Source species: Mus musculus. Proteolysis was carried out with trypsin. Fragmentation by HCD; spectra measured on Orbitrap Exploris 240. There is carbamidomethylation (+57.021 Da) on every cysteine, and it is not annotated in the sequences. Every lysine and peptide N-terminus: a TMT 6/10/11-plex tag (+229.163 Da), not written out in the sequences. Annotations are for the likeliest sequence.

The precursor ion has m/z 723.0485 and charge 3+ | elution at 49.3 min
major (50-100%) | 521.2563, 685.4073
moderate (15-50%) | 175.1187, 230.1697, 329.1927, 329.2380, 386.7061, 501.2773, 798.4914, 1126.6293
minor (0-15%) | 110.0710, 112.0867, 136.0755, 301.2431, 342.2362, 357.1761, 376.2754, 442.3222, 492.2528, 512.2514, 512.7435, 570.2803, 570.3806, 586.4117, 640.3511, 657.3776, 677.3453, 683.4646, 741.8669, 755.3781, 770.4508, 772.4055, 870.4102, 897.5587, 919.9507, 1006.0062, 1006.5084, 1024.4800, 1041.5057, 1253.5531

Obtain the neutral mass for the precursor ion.
The expression (m/z − 1.00728) × 3 evaluates to 2166.124 Da.

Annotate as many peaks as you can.
immonium R-NH3 = 112.09, y1 = 175.12, cleaved tag = 230.17, a1 = 301.24, y6^2 = 329.19, b1 = 329.24, int LQD = 357.18, y7^2 = 386.71, b2 = 442.32, y5 = 501.28, y10-H2O^2 = 512.25, y10-NH3^2 = 512.74, y10^2 = 521.26, b3 = 570.38, y6-NH3 = 640.35, y6 = 657.38, b4 = 685.41, y14^2 = 741.87, y7-NH3 = 755.38, y7 = 772.41, b5 = 798.49, y8-NH3 = 870.41, b6 = 897.56, y17^2 = 919.95, y10-NH3 = 1024.48, y10 = 1041.51, b8 = 1126.63, y12-NH3 = 1253.55

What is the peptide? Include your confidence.
VLQDLVNDGPDDRPAGTR
Assignment confidence: 99%
Also possible: none found

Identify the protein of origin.
PDZ and LIM domain protein 3 (Pdlim3, O70209), residues 207 to 224.